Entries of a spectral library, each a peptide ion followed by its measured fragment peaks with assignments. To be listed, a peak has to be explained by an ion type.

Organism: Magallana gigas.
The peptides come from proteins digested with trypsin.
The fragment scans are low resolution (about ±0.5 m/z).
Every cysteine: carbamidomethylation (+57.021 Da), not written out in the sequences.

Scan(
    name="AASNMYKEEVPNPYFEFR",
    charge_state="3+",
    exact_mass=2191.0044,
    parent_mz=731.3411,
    data=[(535.36,999,"y8^2"),(1123.51,509,"b10"),(858.46,337,"y6"),(1069.52,255,"y8"),(1124.50,167,"b10 13C"),(716.24,119,"b13^2"),(562.37,109,"b10^2"),(1024.36,107,"b9"),(1070.47,107,"y8 13C"),(797.83,81,"b14^2"),(972.43,75,"y7"),(761.44,68,"y5"),(871.36,64,"b15^2"),(598.38,64,"y4"),(429.72,54,"y6^2"),(585.02,50,"y9^2")]
)
Chance of being right: 99%